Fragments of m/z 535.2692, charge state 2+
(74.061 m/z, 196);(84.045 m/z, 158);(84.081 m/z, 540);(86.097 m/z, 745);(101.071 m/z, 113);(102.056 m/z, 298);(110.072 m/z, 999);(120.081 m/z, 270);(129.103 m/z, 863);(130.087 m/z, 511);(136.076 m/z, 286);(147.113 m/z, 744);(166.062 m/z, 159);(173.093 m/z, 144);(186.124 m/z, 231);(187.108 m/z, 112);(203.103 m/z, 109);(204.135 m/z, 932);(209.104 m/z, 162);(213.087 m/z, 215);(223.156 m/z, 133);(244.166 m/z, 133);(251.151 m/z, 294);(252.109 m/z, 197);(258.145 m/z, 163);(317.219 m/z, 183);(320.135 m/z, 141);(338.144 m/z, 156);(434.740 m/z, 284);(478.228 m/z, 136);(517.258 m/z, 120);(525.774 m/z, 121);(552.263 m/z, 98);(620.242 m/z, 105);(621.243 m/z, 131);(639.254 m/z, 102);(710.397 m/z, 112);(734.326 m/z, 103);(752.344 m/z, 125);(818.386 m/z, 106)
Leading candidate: [Acetyl]-STENAHLQK (90%)
Modifications: acetylation on the N-terminus
Elemental formula: C44H72N14O17
Theoretical neutral mass: 1068.5200 Da
Precursor mass error: +3.6 ppm
Cleavages seen: 2 of 8
Organism: Caenorhabditis elegans
Residues the ladder does not order: S1-E3, N4-Q8
Peaks accounted for:
(74.061 m/z, 196) (imm T);(84.045 m/z, 158) (imm E-H2O);(84.081 m/z, 540) (imm K-NH3);(86.097 m/z, 745) (imm L/I);(101.071 m/z, 113) (imm Q);(102.056 m/z, 298) (a1);(110.072 m/z, 999) (imm H);(120.081 m/z, 270) (none);(129.103 m/z, 863) (y1-H2O);(130.087 m/z, 511) (y1-NH3);(136.076 m/z, 286) (none);(147.113 m/z, 744) (y1);(166.062 m/z, 159) (none);(173.093 m/z, 144) (none);(186.124 m/z, 231) (none);(187.108 m/z, 112) (none);(203.103 m/z, 109) (a2);(204.135 m/z, 932) (none);(209.104 m/z, 162) (none);(213.087 m/z, 215) (b2-H2O);(223.156 m/z, 133) (none);(244.166 m/z, 133) (none);(251.151 m/z, 294) (none);(252.109 m/z, 197) (none);(258.145 m/z, 163) (y2-NH3);(317.219 m/z, 183) (none);(320.135 m/z, 141) (none);(338.144 m/z, 156) (none);(434.740 m/z, 284) (none);(478.228 m/z, 136) (none);(517.258 m/z, 120) (none);(525.774 m/z, 121) (none);(552.263 m/z, 98) (none);(620.242 m/z, 105) (none);(621.243 m/z, 131) (none);(639.254 m/z, 102) (none);(710.397 m/z, 112) (y6);(734.326 m/z, 103) (none);(752.344 m/z, 125) (none);(818.386 m/z, 106) (none)

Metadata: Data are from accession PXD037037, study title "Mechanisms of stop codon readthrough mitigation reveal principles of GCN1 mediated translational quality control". Species in the dataset: Caenorhabditis elegans and Homo sapiens. Digestion: trypsin. Fragment spectra were generated by HCD and measured on Q Exactive HF.